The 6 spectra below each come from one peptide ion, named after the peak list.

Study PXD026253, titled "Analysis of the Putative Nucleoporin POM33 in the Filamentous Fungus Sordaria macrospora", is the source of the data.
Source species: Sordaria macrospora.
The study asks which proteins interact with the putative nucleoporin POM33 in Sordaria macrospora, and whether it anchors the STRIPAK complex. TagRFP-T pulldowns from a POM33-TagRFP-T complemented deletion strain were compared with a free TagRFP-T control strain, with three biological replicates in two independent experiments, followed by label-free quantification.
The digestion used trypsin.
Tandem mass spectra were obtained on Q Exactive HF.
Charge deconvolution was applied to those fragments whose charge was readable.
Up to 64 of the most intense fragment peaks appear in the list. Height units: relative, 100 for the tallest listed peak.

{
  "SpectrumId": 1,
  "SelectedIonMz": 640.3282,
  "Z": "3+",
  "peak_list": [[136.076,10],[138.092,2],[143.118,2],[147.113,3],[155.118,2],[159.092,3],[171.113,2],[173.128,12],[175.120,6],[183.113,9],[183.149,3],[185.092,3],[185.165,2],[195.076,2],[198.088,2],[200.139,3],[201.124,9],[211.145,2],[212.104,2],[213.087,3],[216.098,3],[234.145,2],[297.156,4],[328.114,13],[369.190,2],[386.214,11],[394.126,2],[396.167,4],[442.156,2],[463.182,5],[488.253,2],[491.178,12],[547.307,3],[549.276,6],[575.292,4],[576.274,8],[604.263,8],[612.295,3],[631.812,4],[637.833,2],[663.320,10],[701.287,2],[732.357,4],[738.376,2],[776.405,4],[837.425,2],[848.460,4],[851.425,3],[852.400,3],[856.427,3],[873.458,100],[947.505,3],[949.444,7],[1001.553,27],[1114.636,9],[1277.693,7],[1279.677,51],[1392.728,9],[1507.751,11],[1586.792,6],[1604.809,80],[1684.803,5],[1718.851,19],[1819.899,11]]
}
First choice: VTNPDDYLKPLNYPNR - very strong
Error: +2.2 ppm; Protein's organism: Sordaria macrospora; Precursor neutral mass: 1917.963 Da
Ion assignments: 873.46 (y7) | 1604.81 (y13) | 1001.55 (y8) | 1718.85 (y14) | 328.11 (internal-PDD) | 173.13 (a2) | 491.18 (internal-PDDY) | 386.21 (y3) | 1507.75 (y12) | 1819.90 (y15) | 663.32 (y5) | 136.08 (imm(Y)) | 1114.64 (y9) | 1392.73 (y11) | 183.11 (b2-H2O) | 201.12 (b2) | 604.26 (internal-PDDYL) | 1277.69 (y10) | 549.28 (y4) | 1586.79 (y13-H2O) | 175.12 (y1) | 297.16 (b3-H2O) | 776.41 (y6) | 732.36 (internal-PDDYLK) | 856.43 (y7-NH3) | 183.15 (internal-PL-CO) | 216.10 (internal-TN) | 185.09 (internal-PD-CO) | 213.09 (internal-PD) | 394.13 (internal-DDY) | 198.09 (internal-TN-H2O) | 211.15 (internal-PL) | 442.16 (internal-NPDD) | 369.19 (y3-NH3) | 212.10 (internal-NP) | 488.25 (internal-PLNY)

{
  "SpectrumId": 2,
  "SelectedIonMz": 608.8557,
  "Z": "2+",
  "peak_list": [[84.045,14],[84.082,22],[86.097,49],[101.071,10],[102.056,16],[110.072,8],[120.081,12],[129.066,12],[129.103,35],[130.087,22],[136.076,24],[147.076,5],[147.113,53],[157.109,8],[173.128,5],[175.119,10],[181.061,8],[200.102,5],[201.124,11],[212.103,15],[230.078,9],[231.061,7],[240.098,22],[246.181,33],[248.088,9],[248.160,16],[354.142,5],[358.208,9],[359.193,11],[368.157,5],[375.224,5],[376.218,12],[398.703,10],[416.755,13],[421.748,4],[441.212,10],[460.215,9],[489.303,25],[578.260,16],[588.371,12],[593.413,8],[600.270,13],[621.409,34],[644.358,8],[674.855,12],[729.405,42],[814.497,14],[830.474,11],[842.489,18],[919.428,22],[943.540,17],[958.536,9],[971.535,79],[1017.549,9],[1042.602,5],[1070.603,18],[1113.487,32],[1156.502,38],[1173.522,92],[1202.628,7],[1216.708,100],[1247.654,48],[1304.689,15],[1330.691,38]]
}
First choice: RPFLTNIEVK - strong
Error: -0.6 ppm; Protein's organism: Sordaria macrospora; Precursor neutral mass: 1215.697 Da
Ion assignments: 1216.71 (precursor) | 971.54 (b8) | 147.11 (y1) | 86.10 (imm(L/I)) | 729.41 (b6) | 129.10 (y1-H2O) | 246.18 (y2) | 84.08 (imm(K-NH3)) | 130.09 (y1-NH3) | 842.49 (b7) | 1070.60 (b9) | 943.54 (a8) | 102.06 (imm(E)) | 84.05 (imm(E-H2O)) | 814.50 (a7) | 120.08 (imm(F)) | 375.22 (y3) | 1042.60 (y9-H2O) | 421.75 (b7^2)

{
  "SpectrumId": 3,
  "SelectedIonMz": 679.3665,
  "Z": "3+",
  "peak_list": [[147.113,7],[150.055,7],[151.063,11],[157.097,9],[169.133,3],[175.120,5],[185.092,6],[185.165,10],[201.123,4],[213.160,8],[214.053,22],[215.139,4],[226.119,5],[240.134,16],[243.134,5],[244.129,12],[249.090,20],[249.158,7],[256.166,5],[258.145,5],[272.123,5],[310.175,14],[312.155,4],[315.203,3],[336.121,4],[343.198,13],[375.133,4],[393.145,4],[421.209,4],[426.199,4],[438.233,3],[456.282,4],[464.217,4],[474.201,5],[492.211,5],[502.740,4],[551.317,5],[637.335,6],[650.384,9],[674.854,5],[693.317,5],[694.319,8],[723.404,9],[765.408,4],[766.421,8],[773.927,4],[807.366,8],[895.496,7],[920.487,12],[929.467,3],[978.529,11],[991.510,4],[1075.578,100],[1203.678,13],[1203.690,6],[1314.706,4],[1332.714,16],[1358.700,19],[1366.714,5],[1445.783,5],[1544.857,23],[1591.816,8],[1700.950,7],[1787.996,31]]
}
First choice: TM(+15.99)SGVVIEKPGGVDVLQYK - strong
Error: +5.7 ppm; Protein's organism: Sordaria macrospora; Precursor neutral mass: 2035.078 Da
Ion assignments: 1075.58 (y10) | 1788.00 (y17) | 1544.86 (y14) | 249.09 (b2) | 240.13 (internal-EK-H2O) | 1332.71 (y12) | 310.18 (y2) | 343.20 (internal-SGVV) | 1203.68 (y11) | 244.13 (internal-SGV) | 978.53 (y9) | 185.17 (internal-VI-CO) | 157.10 (internal-GV) | 650.38 (y5) | 723.40 (y13^2) | 213.16 (internal-VI) | 147.11 (y1) | 1700.95 (y16) | 185.09 (b2-CH4SO) | 258.15 (internal-EK) | 492.21 (b5) | 551.32 (y4) | 272.12 (b3-CH4SO) | 256.17 (internal-GVV) | 226.12 (internal-SGV-H2O) | 1445.78 (y13) | 474.20 (b5-H2O) | 243.13 (internal-IE) | 215.14 (internal-IE-CO) | 421.21 (y3-NH3) | 336.12 (b3) | 1314.71 (y12-H2O) | 393.15 (b4) | 464.22 (a5) | 375.13 (b4-H2O) | 426.20 (internal-PGGVD) | 765.41 (y6) | 438.23 (y3)

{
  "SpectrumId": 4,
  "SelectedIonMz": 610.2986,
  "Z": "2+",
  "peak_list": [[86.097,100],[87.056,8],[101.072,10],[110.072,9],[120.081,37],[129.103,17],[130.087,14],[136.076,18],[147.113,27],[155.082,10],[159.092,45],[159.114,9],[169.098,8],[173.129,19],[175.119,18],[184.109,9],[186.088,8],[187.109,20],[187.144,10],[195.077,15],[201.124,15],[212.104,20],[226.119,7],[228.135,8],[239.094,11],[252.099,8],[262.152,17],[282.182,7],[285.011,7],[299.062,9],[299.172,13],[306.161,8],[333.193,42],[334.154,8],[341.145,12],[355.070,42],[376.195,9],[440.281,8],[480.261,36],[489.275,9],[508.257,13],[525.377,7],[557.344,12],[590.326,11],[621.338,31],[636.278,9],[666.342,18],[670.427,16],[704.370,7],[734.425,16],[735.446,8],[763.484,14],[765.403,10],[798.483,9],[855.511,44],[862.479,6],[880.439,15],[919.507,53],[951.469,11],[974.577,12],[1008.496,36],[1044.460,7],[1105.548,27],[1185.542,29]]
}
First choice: NPGADVWFWK - very strong
Error: +0.4 ppm; Protein's organism: Sordaria macrospora; Precursor neutral mass: 1218.583 Da
Ion assignments: 159.09 (imm(W)) | 333.19 (y2) | 120.08 (imm(F)) | 480.26 (y3) | 1008.50 (y8) | 147.11 (y1) | 1105.55 (y9) | 212.10 (b2) | 666.34 (y4) | 129.10 (y1-H2O) | 195.08 (b2-NH3) | 880.44 (y6) | 130.09 (y1-NH3) | 341.15 (internal-PGAD) | 951.47 (y7) | 765.40 (y5) | 184.11 (a2) | 252.10 (b3-NH3) | 87.06 (a1) | 226.12 (internal-PGA)

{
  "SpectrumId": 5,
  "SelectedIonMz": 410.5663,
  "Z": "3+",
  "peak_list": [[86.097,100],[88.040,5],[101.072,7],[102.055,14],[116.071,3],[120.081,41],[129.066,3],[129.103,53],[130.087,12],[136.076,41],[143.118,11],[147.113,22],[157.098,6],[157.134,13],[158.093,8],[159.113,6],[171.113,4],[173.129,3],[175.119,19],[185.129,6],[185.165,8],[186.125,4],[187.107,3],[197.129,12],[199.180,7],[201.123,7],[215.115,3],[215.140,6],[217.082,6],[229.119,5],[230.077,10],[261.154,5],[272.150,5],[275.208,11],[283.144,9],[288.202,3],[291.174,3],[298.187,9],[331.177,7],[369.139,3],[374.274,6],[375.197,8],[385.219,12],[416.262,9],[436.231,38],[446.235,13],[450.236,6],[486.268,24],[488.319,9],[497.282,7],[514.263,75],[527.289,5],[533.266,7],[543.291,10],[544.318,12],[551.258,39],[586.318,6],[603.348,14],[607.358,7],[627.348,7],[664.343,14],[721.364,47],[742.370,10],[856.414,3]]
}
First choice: KINVELSAGGGGK - strong
Error: -0.4 ppm; Protein's organism: Sordaria macrospora; Precursor neutral mass: 1228.677 Da
Ion assignments: 86.10 (imm(L/I)) | 129.10 (y1-H2O) | 147.11 (y1) | 102.06 (imm(E)) | 446.24 (y6) | 130.09 (y1-NH3) | 375.20 (y5) | 533.27 (y7) | 261.15 (y3) | 186.13 (y2-H2O) | 187.11 (y2-NH3)

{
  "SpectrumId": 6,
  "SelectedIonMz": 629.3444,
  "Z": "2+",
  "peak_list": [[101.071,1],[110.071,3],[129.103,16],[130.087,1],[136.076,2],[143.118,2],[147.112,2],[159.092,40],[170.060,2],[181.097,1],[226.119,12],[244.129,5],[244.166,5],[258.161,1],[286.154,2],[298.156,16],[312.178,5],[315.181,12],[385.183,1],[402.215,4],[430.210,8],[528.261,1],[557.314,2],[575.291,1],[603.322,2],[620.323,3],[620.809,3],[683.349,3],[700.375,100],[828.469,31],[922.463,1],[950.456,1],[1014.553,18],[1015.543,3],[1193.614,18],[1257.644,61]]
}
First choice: GSVWKPNSNLR - strong
Error: +9.3 ppm; Protein's organism: Sordaria macrospora; Precursor neutral mass: 1256.674 Da
Ion assignments: 700.38 (y6) | 159.09 (imm(W)) | 828.47 (y7) | 1014.55 (y8) | 226.12 (b3-H2O) | 315.18 (internal-WK) | 430.21 (b4) | 244.13 (b3) | 402.22 (a4) | 683.35 (y6-NH3) | 603.32 (y5) | 286.15 (internal-VW) | 557.31 (y9^2) | 258.16 (internal-VW-CO)